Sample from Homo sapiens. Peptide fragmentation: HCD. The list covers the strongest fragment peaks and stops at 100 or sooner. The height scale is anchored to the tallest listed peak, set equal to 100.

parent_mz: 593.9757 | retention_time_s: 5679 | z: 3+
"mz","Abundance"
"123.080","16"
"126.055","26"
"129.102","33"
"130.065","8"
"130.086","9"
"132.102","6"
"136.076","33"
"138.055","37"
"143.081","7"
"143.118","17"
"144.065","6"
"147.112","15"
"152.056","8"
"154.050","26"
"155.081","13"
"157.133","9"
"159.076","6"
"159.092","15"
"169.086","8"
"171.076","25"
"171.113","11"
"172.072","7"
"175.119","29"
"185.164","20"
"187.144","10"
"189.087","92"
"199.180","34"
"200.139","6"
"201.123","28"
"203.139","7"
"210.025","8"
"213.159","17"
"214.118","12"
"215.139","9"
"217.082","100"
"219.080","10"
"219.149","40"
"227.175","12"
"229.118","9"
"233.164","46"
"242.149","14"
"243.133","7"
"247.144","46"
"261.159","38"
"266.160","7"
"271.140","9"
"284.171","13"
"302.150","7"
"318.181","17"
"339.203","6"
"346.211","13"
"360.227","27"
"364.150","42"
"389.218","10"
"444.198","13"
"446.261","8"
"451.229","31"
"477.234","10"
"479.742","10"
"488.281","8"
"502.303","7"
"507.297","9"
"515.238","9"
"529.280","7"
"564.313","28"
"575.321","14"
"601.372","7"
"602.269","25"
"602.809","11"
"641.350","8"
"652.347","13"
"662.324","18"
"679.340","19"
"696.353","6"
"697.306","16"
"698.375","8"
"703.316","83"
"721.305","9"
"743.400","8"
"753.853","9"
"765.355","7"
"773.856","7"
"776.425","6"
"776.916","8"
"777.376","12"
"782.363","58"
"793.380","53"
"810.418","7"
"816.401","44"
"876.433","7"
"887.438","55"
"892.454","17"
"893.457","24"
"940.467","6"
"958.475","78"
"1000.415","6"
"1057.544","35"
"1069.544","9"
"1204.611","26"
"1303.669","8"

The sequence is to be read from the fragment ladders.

The precursor ion at m/z 593.9757 carries charge 3+, so its neutral mass is 1778.905 Da.

Take water plus a proton (19.018) as the start and read the y series from the C-terminus:
y1 147.112: +128.094 = K
y2 284.171: +137.059 = H
y3 444.198: +160.027 = C(+57.02)
y4 515.238: +71.040 = A
y5 602.269: +87.031 = S
y6 703.316: +101.047 = T
y7 816.401: +113.085 = L/I
y8 887.438: +71.037 = A
y9 958.475: +71.037 = A
y10 1057.544: +99.069 = V
y11 1204.611: +147.067 = F
y12 1303.669: +99.058 = V
Gap between the last y ion and the whole peptide (MH+): 476.24 = residues left unassigned

Reading from the N-terminal end, the b series starts at a proton (1.007):
b2 217.082: +216.075 = a gap (could be D + T, or E + S, in either order)
b3 364.150: +147.068 = F
b4 477.234: +113.084 = L/I

These steps get as far as {216.075}FLVFVAALTSAC[Carbamidomethyl]HK, leaving the gaps open. L stands for leucine or isoleucine, which have the same mass.

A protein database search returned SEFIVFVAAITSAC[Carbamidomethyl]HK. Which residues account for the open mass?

216.075: SE, 216.075 by calculation
Whole peptide: calculated 1778.903 Da, measured 1778.905.

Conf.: firm, 99%
Fragment matches: 147.112 [y1]; 284.171 [y2]; 444.198 [y3]; 515.238 [y4]; 602.269 [y5]; 703.316 [y6]; 816.401 [y7]; 887.438 [y8]; 958.475 [y9]; 479.742 [y9^2+]; 1057.544 [y10]; 529.280 [y10^2+]; 1204.611 [y11]; 602.809 [y11^2+]; 1303.669 [y12]; 652.347 [y12^2+]; 217.082 [b2]; 364.150 [b3]; 477.234 [b4]; 129.102 [y1-H2O]; 130.086 [y1-NH3]; 266.160 [y2-H2O]; 940.467 [y9-H2O]; 189.087 [a2]; 242.149 [internal-VAA]; 318.181 [internal-FVA]; 346.211 [internal-VFV]; 360.227 [internal-FIV]; 389.218 [internal-FVAA]; 507.297 [internal-FIVF]